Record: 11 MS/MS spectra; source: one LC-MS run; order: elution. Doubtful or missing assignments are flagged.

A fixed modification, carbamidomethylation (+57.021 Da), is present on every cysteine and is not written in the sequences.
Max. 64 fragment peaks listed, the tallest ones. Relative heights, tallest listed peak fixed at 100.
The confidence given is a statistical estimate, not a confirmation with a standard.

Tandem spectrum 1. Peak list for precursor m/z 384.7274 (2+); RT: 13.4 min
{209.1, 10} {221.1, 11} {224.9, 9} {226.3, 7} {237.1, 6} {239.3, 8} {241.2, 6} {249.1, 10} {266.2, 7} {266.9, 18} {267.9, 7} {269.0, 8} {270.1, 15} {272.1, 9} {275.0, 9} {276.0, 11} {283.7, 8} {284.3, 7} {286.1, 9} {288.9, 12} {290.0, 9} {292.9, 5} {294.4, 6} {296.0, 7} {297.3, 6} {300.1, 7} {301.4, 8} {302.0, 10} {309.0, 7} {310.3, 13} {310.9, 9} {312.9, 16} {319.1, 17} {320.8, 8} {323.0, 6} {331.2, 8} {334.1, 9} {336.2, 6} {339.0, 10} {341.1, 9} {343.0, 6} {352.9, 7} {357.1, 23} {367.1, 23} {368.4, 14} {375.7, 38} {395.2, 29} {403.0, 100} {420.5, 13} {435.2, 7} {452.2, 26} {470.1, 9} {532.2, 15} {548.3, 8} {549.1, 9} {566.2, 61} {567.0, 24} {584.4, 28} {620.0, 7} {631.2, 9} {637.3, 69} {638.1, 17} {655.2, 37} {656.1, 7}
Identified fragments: -
Proposed sequence: none found

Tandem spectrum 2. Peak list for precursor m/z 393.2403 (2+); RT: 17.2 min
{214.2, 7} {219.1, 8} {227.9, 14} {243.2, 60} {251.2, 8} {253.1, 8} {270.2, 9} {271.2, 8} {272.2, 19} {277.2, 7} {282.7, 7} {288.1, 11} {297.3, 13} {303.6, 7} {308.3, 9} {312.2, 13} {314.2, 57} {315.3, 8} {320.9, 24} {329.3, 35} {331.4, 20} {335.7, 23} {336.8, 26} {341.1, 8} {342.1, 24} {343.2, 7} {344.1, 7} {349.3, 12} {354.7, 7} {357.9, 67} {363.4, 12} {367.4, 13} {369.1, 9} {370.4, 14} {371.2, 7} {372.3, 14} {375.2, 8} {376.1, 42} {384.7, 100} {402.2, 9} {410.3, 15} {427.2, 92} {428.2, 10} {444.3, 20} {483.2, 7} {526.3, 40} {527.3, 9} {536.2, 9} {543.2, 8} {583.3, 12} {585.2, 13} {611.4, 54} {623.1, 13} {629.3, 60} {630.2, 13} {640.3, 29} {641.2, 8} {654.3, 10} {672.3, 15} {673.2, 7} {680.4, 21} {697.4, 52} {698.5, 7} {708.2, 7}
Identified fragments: b3+ 243.2 | y5++ 329.3 | y2+ 331.4 | b4+ 342.1 | y6++ 357.9 | precursor-H2O++ 384.7 | y3+ 444.3 | b6+ 611.4
Proposed sequence: AGNVLRR
Match confidence: probable
Elemental formula: C32H60N14O9 | Intensity explained: 29% | Taxon: Bacillus subtilis | Stretches of unproven order: none

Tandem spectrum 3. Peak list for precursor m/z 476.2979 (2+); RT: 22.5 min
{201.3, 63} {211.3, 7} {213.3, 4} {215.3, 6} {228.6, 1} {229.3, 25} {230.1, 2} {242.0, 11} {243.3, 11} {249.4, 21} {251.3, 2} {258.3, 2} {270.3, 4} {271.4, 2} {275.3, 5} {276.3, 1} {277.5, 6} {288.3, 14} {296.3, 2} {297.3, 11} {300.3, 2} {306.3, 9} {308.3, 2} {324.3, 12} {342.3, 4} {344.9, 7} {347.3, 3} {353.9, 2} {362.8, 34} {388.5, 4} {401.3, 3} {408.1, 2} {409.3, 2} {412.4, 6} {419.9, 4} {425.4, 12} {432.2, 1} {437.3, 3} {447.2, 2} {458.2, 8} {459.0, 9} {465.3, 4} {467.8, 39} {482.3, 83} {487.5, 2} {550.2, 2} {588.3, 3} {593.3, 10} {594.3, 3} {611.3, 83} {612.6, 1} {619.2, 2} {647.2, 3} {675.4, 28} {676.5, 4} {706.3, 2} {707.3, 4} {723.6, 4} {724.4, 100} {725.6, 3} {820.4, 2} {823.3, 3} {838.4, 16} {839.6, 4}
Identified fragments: y2+ 275.3 | b4+ 465.3 | y5+ 588.3 | y6+ 675.4 | y6+ 13C 676.5 | y7-H2O+ 820.4 | y7+ 838.4 | y7+ 13C 839.6
Proposed sequence: IYSTVLKK
Match confidence: probable
Elemental formula: C45H78N10O12 | Intensity explained: 9% | Taxon: Bacillus subtilis | Stretches of unproven order: V5-L6

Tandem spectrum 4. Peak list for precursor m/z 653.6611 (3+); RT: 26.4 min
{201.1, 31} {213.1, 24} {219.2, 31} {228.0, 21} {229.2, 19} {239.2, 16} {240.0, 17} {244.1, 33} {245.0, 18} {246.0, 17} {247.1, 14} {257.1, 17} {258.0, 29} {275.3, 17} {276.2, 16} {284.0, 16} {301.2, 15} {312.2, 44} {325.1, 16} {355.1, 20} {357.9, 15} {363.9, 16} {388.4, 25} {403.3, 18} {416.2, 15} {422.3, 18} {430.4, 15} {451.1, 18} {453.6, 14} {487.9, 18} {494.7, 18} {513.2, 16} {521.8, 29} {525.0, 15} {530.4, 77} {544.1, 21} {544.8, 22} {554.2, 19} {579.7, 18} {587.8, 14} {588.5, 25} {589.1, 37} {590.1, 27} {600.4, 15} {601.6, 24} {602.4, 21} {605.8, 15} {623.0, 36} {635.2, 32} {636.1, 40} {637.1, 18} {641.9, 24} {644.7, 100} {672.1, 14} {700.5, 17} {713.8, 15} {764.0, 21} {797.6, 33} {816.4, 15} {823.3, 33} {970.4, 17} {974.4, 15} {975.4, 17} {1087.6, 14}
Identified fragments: -
Proposed sequence: no confident match

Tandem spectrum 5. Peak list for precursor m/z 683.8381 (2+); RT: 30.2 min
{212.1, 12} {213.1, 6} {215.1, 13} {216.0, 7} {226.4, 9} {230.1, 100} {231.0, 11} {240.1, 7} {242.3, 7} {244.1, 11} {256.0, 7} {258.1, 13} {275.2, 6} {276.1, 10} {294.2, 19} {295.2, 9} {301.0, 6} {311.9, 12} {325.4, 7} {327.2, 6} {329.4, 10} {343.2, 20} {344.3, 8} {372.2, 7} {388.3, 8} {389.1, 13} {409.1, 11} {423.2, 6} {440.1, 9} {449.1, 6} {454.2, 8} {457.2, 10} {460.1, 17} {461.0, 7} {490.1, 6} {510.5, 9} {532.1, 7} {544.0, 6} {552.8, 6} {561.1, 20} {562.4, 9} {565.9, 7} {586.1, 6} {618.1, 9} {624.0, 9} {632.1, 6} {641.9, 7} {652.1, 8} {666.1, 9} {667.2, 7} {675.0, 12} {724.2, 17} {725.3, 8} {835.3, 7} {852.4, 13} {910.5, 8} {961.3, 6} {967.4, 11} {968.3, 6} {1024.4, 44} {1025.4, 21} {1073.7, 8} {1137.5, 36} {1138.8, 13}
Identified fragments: y2-NH3+ 258.1 | y2+ 275.2 | a3+ 301.0 | b3-NH3+ 311.9 | b3+ 329.4 | y3+ 388.3 | b4-NH3+ 440.1 | b4+ 457.2 | precursor-H2O++ 675.0 | y7+ 910.5 | b8-H2O+ 961.3
Proposed sequence: QAEQFMEDLKK
Match confidence: likely

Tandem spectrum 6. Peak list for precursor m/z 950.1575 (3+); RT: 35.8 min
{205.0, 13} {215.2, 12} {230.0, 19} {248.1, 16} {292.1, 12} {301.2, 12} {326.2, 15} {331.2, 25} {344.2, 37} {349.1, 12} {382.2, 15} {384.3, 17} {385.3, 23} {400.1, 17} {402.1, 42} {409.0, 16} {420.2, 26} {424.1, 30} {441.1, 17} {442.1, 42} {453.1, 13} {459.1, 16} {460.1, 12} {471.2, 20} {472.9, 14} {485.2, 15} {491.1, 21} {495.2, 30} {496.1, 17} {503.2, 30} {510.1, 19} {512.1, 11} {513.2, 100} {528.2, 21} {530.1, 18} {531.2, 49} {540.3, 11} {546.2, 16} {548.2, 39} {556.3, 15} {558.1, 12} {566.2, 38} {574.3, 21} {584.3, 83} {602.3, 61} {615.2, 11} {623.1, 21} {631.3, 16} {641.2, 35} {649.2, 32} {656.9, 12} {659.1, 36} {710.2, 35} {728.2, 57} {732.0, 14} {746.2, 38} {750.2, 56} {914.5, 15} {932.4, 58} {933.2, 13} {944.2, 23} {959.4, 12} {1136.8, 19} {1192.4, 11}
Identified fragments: -
Proposed sequence: no peptide assigned

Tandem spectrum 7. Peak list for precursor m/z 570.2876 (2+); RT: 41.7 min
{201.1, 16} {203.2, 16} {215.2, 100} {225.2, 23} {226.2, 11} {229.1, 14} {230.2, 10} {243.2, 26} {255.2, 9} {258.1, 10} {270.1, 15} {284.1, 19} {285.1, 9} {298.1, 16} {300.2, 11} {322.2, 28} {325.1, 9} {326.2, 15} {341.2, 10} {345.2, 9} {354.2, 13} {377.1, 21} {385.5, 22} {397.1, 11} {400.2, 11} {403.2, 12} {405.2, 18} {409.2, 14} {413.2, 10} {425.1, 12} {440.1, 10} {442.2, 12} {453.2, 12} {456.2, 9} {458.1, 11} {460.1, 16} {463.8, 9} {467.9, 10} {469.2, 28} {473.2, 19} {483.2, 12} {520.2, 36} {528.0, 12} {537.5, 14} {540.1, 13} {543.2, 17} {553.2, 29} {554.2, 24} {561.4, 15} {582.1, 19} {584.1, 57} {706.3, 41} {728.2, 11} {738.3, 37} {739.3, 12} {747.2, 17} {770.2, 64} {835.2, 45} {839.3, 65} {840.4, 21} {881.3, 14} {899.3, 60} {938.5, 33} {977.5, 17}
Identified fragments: -
Proposed sequence: unidentified

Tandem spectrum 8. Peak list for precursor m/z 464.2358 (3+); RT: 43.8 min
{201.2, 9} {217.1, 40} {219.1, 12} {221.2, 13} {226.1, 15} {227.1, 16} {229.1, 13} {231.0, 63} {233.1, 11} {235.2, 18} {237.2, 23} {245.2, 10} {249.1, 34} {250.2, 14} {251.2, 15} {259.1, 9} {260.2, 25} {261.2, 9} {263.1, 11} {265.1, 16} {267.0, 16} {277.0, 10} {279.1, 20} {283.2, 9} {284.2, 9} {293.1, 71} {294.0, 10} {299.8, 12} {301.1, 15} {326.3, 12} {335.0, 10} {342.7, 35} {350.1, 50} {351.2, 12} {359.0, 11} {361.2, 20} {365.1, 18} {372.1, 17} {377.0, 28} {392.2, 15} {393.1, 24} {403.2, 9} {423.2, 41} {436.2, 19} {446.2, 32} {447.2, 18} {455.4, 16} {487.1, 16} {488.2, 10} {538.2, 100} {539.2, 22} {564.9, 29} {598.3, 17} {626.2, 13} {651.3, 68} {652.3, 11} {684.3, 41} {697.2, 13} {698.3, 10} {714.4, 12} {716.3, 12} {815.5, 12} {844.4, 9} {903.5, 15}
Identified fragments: -
Proposed sequence: no peptide assigned

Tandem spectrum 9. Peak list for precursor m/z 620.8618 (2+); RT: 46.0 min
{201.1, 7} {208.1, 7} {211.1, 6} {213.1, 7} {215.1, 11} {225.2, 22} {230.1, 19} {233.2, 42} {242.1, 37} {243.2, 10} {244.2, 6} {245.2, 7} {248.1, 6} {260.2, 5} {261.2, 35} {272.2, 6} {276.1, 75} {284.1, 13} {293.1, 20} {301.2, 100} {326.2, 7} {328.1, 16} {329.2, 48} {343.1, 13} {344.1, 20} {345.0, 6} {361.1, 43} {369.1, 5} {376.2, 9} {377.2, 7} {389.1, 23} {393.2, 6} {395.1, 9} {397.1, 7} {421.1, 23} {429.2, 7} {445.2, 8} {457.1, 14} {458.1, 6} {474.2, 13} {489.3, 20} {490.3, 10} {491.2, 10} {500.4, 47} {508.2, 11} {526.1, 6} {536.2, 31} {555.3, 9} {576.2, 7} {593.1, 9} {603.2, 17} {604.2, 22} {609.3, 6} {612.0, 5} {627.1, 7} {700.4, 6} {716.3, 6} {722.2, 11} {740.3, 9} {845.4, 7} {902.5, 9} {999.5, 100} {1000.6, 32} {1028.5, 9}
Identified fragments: b2-NH3+ 225.2 | b2+ 242.1 | y2+ 260.2 | y4-NH3+ 457.1 | y4-NH3+ 13C 458.1 | y4+ 474.2 | y9++ 500.4 | b5-NH3+ 508.2 | y5+ 603.2 | precursor-H2O++ 612.0 | y6+ 716.3 | y7+ 845.4 | y8+ 902.5 | y9+ 999.5 | y9+ 13C 1000.6
Proposed sequence: IQPGELETILK
Match confidence: probable
Elemental formula: C56H97N13O18 | Intensity explained: 29% | Taxon: Bacillus subtilis | Stretches of unproven order: I1-Q2, T8-I9, L10-K11

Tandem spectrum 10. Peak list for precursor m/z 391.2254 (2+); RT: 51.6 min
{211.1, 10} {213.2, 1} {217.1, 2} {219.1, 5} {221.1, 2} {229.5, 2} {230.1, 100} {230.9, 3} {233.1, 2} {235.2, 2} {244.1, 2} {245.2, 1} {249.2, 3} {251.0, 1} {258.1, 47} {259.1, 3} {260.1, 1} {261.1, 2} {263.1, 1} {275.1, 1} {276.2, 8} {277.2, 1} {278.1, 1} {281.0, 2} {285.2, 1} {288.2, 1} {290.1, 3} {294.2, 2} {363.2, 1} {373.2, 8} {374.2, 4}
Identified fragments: -
Proposed sequence: not identified

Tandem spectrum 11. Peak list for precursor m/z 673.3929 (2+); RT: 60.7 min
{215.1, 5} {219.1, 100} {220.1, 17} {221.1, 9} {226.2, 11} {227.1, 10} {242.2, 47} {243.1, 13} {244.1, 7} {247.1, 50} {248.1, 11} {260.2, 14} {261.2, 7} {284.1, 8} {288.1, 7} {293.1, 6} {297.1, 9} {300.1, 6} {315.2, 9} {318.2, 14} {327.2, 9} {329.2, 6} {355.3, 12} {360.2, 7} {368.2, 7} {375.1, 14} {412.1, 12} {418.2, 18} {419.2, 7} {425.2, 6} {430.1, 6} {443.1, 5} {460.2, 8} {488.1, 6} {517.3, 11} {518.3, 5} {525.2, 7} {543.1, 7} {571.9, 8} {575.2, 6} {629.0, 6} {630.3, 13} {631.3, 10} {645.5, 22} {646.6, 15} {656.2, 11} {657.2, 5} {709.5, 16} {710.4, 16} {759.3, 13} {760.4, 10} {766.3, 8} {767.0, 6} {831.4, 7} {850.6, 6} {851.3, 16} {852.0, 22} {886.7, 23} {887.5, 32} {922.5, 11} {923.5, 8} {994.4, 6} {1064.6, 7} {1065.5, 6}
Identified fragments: -
Proposed sequence: no confident match

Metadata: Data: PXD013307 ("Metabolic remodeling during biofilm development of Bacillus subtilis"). Source species: Bacillus subtilis subsp. subtilis NCIB 3610 = ATCC 6051 = DSM 10. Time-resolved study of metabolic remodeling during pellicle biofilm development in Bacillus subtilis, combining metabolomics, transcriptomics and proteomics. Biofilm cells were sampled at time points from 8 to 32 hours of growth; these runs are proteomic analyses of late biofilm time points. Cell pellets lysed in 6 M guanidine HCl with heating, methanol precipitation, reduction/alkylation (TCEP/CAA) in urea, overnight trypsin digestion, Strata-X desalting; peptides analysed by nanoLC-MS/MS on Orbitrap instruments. The sample: strain: NCIB 3610; material: pellicle biofilm cells; time: 28 h. The protein sample was treated with trypsin for digestion. Peptide fragmentation: HCD. Fragment tolerance: 0.5 m/z.